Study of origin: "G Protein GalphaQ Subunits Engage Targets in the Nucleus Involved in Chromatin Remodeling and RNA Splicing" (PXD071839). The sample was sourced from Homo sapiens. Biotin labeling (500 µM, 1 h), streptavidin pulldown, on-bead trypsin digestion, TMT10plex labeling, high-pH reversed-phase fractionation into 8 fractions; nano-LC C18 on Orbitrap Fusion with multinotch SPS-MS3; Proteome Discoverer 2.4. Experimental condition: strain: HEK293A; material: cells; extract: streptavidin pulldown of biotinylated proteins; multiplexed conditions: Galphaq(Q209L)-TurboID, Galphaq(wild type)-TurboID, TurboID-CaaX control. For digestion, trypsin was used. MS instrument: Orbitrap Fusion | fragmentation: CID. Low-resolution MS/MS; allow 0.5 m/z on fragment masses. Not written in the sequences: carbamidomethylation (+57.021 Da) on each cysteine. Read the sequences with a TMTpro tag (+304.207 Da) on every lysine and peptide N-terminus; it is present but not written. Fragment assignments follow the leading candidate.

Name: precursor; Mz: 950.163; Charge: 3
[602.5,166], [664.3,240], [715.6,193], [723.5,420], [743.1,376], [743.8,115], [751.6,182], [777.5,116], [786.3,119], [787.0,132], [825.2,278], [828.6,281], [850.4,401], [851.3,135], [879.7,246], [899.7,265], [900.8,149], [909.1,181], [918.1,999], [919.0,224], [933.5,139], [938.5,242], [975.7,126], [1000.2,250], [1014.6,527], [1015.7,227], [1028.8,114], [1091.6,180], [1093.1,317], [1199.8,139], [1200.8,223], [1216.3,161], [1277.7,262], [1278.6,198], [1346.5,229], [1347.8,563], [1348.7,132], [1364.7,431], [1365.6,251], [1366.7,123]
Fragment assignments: 664.3: y6+; 850.4: y8+ +GE; 1091.6: y10+ +QL; 1277.7: y12+ +GE; 1364.7: y13+ +S; 751.6: y14++ +H; 825.2: y15++ +F; 918.1: y17++ +GE; 975.7: y18++ +N(deam); 1216.3: y23++; 602.5: b3+ +LIA; 715.6: b4+ +L; 828.6: b5+ +L; 899.7: b6+ +A; 1014.6: b7+ +N(deam); 1200.8: b9+ +GE; 1347.8: b10+ +F; 743.1: b11++ +H; 879.7: b14++ +SGE; 1000.2: b16++ +QL; 1028.8: b17++ +G; 1093.1: b18++ +E; 909.1: y17-H2O++; 777.5: b12-H2O++; 851.3: y8+ 13C; 900.8: b6+ 13C; 1015.7: b7+ 13C; 1278.6: y12+ 13C; 1348.7: b10+ 13C; 1365.6: y13+ 13C
Best match: LIALLAN(deam)GEFHSGEQLGETLGMSR (0.99)
PTMs: deamidation on N7
Theoretical neutral mass: 2847.4761 Da
Backbone bonds with an ion: 14 of 23
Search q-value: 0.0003
Protein: Bifunctional ligase/repressor BirA (birA, P06709)
Residues: 10-33
Organism: Escherichia coli
Stretches of unproven order: I2-A3, G8-E9, G13-E14, Q15-L16, T19-R24